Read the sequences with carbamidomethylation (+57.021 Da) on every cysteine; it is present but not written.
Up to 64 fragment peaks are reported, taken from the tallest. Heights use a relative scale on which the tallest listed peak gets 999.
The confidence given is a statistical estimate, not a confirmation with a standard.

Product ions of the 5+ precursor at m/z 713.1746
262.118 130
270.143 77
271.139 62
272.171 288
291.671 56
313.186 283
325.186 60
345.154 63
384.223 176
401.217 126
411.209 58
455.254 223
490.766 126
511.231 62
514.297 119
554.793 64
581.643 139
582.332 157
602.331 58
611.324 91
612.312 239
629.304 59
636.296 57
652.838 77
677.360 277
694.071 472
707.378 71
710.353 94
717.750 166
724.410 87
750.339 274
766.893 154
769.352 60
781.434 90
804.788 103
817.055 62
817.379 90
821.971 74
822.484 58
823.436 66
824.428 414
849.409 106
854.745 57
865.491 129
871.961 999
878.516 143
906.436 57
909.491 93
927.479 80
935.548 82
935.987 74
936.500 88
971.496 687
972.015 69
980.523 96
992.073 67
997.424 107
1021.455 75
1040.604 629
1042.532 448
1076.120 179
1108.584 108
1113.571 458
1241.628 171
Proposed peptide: YGKDATNVGDEGGFAPNILENKEGLELLKTAIGK
Certainty: good
Formula: C157H253N41O53
Error: +0.1 ppm
Bonds covered: 11 of 33
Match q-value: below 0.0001
From protein: Alpha-enolase (ENO1, P06733)
Position in protein: 200-233
Annotated peaks:
y15^2 821.971
y16^2 +L 878.516
y18^2 +NI 992.073
y19^2 +P 1040.604
y19^3 694.071
y20^2 +A 1076.120
y20^3 717.750
y23^3 +GGF 804.788
b6 636.296
b7 +N 750.339
b8 +V 849.409
b9 +G 906.436
b10 +D 1021.455
b10^2 511.231
internal-GGF 262.118
internal-NVG 271.139
internal-PNI 325.186
Looks chimeric with: VGRPSNIGQAQPIIDQLAEEARAFNR, 4+, precursor 713.38. Ions: b6 611.324, b7 724.410, b8 781.434, b9 909.491, b10 980.523, b11 1108.584

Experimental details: The study's record names Homo sapiens and Mus musculus. The protein sample was treated with trypsin for digestion. Acquired on Q Exactive.